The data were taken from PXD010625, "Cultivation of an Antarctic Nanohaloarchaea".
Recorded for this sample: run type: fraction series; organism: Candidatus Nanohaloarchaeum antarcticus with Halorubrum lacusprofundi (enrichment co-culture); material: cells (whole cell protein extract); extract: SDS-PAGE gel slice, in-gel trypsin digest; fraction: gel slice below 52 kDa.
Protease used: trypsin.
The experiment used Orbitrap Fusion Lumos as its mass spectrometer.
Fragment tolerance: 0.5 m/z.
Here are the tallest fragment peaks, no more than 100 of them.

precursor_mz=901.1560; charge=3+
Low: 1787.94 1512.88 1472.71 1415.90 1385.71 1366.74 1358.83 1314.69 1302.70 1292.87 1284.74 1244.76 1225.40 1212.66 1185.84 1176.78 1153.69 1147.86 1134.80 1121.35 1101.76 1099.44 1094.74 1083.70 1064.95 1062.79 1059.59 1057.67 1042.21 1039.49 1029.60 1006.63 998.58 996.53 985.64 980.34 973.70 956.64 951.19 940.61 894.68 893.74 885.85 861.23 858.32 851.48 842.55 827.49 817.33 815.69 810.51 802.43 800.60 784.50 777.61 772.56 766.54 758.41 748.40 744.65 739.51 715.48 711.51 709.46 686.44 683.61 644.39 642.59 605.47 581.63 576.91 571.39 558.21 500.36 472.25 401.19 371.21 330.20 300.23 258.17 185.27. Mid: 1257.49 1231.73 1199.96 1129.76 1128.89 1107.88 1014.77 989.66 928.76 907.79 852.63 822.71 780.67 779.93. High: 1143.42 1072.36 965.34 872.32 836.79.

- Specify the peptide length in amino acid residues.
  It has 27 residues.

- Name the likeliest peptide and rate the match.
  VRPPLTLPDAAAREAIAADVDAALDAV, near certain, 99%

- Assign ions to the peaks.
  744.65  b14++
777.61  b7
779.93  b15++
836.79  b16++
872.32  b17++
907.79  b18++
965.34  b19++
989.66  b9
1014.77  b20++
1072.36  b21++
1107.88  b22++
1143.42  b23++ or y12
1185.84  b12-NH3
1199.96  b24++
1257.49  b25++
1358.83  b13

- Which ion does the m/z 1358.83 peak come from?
  At m/z 1358.83: b13, corresponding to the first 13 residues (VRPPLTLPDAAAR), charge 1+.

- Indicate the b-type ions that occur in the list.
  b7, b9, b13, b14, b15, b16, b17, b18, b19, b20, b21, b22, b24 and b25.

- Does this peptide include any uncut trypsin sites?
  Yes, 1; the enzyme did not cut after R13.